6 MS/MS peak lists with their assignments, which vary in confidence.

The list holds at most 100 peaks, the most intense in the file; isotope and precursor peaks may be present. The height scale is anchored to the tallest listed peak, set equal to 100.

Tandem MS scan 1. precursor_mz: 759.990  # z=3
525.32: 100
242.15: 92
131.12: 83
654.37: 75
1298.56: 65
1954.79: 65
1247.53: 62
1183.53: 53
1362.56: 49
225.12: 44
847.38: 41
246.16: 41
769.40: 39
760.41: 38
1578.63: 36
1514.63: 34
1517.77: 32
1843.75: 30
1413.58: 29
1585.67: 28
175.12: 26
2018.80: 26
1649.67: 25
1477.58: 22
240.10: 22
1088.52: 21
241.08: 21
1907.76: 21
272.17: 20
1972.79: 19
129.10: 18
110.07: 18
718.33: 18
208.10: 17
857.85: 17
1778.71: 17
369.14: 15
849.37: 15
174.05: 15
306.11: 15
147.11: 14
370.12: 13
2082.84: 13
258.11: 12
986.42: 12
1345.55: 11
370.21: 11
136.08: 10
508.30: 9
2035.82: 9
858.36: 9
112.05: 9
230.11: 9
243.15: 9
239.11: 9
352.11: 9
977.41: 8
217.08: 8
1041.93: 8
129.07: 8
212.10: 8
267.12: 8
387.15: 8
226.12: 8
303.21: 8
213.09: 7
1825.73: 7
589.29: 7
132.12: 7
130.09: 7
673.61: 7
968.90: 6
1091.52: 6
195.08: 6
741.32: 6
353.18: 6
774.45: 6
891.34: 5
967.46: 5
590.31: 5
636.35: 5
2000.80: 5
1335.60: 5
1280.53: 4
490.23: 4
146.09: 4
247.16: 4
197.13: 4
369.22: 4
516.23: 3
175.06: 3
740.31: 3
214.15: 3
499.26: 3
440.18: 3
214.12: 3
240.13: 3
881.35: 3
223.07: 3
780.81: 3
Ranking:
1. LQQEEATN(deam)DSEM(ox)DDEPRPR selected as M+1, probability 90%
Assignments: 175.12 y1; 214.15 a2; 217.08 int TN(deam); 225.12 b2-NH3; 226.12 b2-NH3 13C; 230.11 int QE-CO; 240.10 int QE-H2O; 242.15 b2; 243.15 b2 13C; 258.11 int QE; 272.17 y2; 353.18 b3-NH3; 369.14 int QEE-H2O; 370.21 b3; 387.15 int QEE; 499.26 b4; 508.30 y4-NH3; 516.23 y8^2+; 525.32 y4; 636.35 y5-H2O; 654.37 y5; 769.40 y6; 780.81 y13-H2O^2+; 881.35 y15-NH3^2+; 967.46 y8-CH4SO; 1183.53 y10-CH4SO; 1247.53 y10; 1298.56 y11-CH4SO; 1362.56 y11; 1413.58 y12-CH4SO; 1477.58 y12; 1514.63 y13-CH4SO; 1578.63 y13; 1585.67 y14-CH4SO; 1649.67 y14; 1778.71 y15; 1843.75 y16-CH4SO; 1907.76 y16; 2018.80 y17-NH3; 2035.82 y17

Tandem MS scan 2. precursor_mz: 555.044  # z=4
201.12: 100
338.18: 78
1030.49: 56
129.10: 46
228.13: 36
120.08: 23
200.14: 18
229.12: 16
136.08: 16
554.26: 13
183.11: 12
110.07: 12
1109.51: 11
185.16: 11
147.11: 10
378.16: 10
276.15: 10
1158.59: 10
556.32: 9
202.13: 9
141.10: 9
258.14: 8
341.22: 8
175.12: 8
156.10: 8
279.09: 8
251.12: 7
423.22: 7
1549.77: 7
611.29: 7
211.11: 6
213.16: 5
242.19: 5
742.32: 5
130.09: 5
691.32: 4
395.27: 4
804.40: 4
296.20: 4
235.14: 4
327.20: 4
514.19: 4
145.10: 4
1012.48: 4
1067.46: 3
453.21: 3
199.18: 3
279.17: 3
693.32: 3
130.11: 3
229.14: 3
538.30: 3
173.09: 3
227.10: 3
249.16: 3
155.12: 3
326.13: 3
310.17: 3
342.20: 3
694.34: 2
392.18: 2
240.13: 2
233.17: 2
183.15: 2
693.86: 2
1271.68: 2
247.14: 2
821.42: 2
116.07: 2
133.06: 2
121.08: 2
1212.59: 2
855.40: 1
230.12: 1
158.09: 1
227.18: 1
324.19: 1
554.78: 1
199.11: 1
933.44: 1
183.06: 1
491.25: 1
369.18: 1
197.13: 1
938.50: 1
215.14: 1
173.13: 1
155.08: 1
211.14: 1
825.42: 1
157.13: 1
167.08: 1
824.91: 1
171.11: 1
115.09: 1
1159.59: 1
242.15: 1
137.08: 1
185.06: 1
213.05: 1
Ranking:
1. DILNLVYDIKPELHTN(deam)YR, probability 99%
Assignments: 110.07 Imm-H; 136.08 Imm-Y; 137.08 Imm-Y 13C; 158.09 y1-NH3; 175.12 y1; 185.16 int LV-CO; 199.11 int PE-CO; 199.18 int IL-CO; 200.14 int LN-CO; 201.12 a2; 202.13 a2 13C; 211.11 b2-H2O; 213.16 int LV; 227.10 int PE; 227.18 int IL; 228.13 int LN; 229.12 b2; 229.14 int LN 13C; 230.12 b2 13C; 242.19 int IK; 324.19 b3-H2O; 327.20 int NLV; 338.18 y2; 341.22 int ILN; 342.20 b3; 378.16 int VYD; 392.18 int YDI; 453.21 y3; 491.25 int LVYD; 691.32 y5; 693.32 int PELHTN(deam); 693.86 y11^2+; 804.40 y6; 824.91 y13^2+; 825.42 y13^2+ 13C; 933.44 y7; 938.50 y15^2+; 1012.48 y8-H2O; 1030.49 y8; 1158.59 y9; 1271.68 y10; 1549.77 y12

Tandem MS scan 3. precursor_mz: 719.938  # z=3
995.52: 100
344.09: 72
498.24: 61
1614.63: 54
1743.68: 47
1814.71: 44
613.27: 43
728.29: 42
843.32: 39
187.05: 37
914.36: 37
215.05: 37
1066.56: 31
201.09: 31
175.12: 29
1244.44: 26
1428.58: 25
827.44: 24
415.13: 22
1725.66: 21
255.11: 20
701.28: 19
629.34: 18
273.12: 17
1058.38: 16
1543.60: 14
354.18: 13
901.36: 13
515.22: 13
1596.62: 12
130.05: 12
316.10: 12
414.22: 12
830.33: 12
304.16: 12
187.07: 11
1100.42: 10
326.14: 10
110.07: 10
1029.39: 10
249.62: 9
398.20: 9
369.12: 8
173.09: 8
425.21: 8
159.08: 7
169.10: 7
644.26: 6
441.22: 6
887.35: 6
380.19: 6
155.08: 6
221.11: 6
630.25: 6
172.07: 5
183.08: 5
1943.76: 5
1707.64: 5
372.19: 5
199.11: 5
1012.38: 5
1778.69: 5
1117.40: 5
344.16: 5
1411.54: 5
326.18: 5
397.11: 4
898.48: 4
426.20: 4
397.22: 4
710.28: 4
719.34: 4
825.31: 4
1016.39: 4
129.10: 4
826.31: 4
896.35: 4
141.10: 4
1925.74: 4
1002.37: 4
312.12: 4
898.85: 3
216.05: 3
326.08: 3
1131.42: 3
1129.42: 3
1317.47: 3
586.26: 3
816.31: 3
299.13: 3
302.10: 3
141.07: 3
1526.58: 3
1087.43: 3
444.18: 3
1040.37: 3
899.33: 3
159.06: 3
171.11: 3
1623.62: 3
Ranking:
1. C(pyrocam)AEAEADRGDADADDDGHER, probability 75%
2. something else, probability 25%
Assignments: 110.07 Imm-H; 159.08 int AD-CO; 173.09 int AE-CO; 175.12 y1; 183.08 int AE-H2O; 187.05 a2; 187.07 int AD; 201.09 int AE; 215.05 b2; 216.05 b2 13C; 221.11 y3^2+; 249.62 y4^2+; 302.10 int DAD; 304.16 y2; 316.10 a3; 326.08 b3-H2O; 344.09 b3; 397.11 b4-H2O; 415.13 b4; 441.22 y3; 444.18 int DRGD; 498.24 y4; 613.27 y5; 710.28 y6-H2O; 728.29 y6; 825.31 y7-H2O; 826.31 y7-H2O 13C; 843.32 y7; 896.35 y8-H2O; 898.85 y17-H2O^2+; 914.36 y8; 1029.39 y9; 1040.37 b10-H2O; 1058.38 b10; 1100.42 y10; 1129.42 b11; 1244.44 b12; 1411.54 y13-NH3; 1428.58 y13; 1526.58 y14-NH3; 1543.60 y14; 1596.62 y15-H2O; 1614.63 y15; 1725.66 y16-H2O; 1743.68 y16; 1814.71 y17; 1925.74 y18-H2O; 1943.76 y18

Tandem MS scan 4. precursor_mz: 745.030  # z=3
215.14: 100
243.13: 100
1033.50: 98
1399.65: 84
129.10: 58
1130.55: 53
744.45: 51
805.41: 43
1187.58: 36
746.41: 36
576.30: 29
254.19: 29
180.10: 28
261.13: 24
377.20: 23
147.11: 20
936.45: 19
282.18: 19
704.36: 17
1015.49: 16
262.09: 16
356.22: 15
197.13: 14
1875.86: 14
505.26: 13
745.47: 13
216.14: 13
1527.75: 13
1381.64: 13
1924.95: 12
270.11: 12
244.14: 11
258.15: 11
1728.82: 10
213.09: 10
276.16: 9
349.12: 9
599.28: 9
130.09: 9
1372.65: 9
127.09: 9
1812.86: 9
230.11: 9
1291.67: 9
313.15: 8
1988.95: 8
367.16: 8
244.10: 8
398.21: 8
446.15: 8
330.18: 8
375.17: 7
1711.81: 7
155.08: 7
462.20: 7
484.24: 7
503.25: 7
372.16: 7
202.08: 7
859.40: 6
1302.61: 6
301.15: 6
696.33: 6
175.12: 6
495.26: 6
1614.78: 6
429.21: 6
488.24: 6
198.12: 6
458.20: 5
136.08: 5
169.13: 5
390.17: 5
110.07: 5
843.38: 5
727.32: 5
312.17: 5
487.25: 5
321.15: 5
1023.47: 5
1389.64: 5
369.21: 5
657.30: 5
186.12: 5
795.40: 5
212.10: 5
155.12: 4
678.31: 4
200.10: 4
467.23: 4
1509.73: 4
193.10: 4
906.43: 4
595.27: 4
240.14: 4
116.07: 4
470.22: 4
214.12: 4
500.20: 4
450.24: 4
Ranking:
1. LELM(ox)NSKPDGPPMTQAQTEK selected as M+2, probability 99%
Assignments: 127.09 int GP-CO; 129.10 y1-H2O; 130.09 y1-NH3; 147.11 y1; 155.08 int GP; 180.10 y3-H2O^2+; 198.12 int SK-H2O; 200.10 int QA; 202.08 int NS; 212.10 int TQ-H2O; 213.09 int PD; 215.14 a2; 216.14 int SK; 230.11 int TQ; 243.13 b2; 244.14 b2 13C; 258.15 y2-H2O; 261.13 int LM(ox); 262.09 int M(ox)N; 270.11 int PDG; 276.16 y2; 301.15 int TQA; 312.17 int NSK-H2O; 330.18 int NSK; 349.12 int M(ox)NS; 356.22 b3; 367.16 int PDGP; 372.16 int ELM(ox)-H2O; 375.17 int LM(ox)N; 377.20 y3; 390.17 int ELM(ox); 398.21 int KPDG; 458.20 int PMTQ; 462.20 int LM(ox)NS; 487.25 y4-H2O; 488.24 y4-NH3; 503.25 b4; 505.26 y4; 576.30 y5; 657.30 int PMTQAQ; 704.36 y6; 805.41 y7; 936.45 y8; 1015.49 y9-H2O; 1033.50 y9; 1130.55 y10; 1187.58 y11; 1302.61 y12; 1381.64 y13-H2O; 1399.65 y13; 1527.75 y14; 1614.78 y15; 1711.81 y16-NH3; 1728.82 y16; 1875.86 y17; 1924.95 y18-CH4SO; 1988.95 y18

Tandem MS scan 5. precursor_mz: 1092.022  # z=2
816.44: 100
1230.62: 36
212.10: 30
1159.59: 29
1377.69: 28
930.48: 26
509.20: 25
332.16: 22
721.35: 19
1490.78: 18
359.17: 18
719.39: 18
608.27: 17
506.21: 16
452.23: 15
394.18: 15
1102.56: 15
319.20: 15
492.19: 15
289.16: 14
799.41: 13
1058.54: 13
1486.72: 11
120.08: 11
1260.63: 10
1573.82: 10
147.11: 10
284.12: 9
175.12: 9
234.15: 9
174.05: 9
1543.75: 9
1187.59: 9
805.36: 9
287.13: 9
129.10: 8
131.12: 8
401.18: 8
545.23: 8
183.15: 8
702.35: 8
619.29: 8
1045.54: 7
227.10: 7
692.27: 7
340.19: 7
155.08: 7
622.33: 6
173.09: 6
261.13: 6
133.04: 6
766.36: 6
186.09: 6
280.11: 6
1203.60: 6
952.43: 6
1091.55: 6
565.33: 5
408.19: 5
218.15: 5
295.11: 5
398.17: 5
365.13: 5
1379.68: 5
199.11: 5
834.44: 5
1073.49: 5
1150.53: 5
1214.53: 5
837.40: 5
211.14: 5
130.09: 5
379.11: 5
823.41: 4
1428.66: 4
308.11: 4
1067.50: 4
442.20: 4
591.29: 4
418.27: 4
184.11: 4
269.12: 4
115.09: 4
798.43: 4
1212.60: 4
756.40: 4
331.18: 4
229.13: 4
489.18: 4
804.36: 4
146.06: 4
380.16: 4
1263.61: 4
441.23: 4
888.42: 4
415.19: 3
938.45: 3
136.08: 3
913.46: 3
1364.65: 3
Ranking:
1. ADPNFM(ox)LFATQNPPGLYGGR selected as M+1, probability 99%
Assignments: 120.08 Imm-F; 136.08 Imm-Y; 155.08 int PG; 173.09 int AT; 175.12 y1; 184.11 int PN-CO; 212.10 int PN; 261.13 int M(ox)L; 284.12 b3; 289.16 y3; 295.11 int FM(ox); 359.17 int PNF; 380.16 b4-H2O; 398.17 b4; 415.19 int ATQN; 452.23 y4; 506.21 int PNFM(ox); 545.23 b5; 619.29 int PNFM(ox)L; 622.33 y6; 692.27 b6; 702.35 y7-NH3; 719.39 y7; 766.36 int PNFM(ox)LF; 799.41 y8-NH3; 805.36 b7; 816.44 y8; 888.42 b8-CH4SO; 913.46 y9-NH3; 930.48 y9; 952.43 b8; 1058.54 y10; 1159.59 y11; 1212.60 y12-H2O; 1230.62 y12; 1377.69 y13; 1490.78 y14; 1573.82 y15-CH4SO

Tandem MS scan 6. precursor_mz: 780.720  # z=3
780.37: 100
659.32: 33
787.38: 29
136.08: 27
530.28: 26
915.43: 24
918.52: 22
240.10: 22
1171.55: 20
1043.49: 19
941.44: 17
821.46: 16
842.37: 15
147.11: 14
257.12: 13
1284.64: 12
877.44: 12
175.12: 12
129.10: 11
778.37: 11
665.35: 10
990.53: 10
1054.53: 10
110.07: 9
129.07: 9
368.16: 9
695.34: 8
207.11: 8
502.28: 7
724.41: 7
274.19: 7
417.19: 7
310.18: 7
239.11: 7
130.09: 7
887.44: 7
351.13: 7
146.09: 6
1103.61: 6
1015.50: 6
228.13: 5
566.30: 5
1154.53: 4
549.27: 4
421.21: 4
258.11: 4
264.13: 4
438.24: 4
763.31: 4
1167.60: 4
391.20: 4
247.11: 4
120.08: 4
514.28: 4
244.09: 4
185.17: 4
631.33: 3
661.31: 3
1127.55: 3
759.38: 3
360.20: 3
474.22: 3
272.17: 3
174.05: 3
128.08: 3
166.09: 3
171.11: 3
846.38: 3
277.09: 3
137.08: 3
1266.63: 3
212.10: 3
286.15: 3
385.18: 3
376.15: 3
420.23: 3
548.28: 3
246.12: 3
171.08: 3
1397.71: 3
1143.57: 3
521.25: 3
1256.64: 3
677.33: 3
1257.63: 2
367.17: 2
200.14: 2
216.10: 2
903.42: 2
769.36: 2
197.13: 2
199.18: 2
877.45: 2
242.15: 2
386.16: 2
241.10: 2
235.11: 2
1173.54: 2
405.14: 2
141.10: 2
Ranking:
1. REMIEQQQQLLVM(ox)EQQYK selected as M+2, probability 90%
Assignments: 129.10 y1-H2O; 130.09 y1-NH3; 136.08 Imm-Y; 137.08 Imm-Y 13C; 147.11 y1; 240.10 int EQ-H2O; 241.10 int EQ-H2O 13C; 242.15 int QL; 257.12 b4-NH3^2+; 258.11 int EQ; 277.09 int M(ox)E; 286.15 b2; 310.18 y2; 360.20 int LVM(ox); 368.16 int EQQ-H2O; 385.18 b6-H2O^2+; 386.16 int EQQ; 405.14 int M(ox)EQ; 417.19 b3; 421.21 y3-NH3; 438.24 y3; 502.28 a4; 530.28 b4; 548.28 y4-H2O; 549.27 y4-NH3; 566.30 y4; 631.33 a5; 659.32 b5; 677.33 y5-H2O; 695.34 y5; 759.38 a6; 778.37 y6-CH4SO; 787.38 b6; 842.37 y6; 877.44 y7-CH4SO; 887.44 a7; 915.43 b7; 941.44 y7; 990.53 y8-CH4SO; 1015.50 a8; 1043.49 b8; 1054.53 y8; 1103.61 y9-CH4SO; 1154.53 b9-NH3; 1167.60 y9; 1171.55 b9; 1256.64 a10; 1266.63 b10-H2O; 1284.64 b10; 1397.71 b11

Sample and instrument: The study covers Spodoptera frugiperda and Trichoplusia ni. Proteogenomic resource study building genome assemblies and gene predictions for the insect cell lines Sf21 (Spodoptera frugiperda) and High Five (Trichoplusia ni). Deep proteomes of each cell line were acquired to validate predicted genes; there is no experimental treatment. Digestion: trypsin. Multiply charged fragments may be listed at their singly charged m/z, since the data were charge-deconvoluted.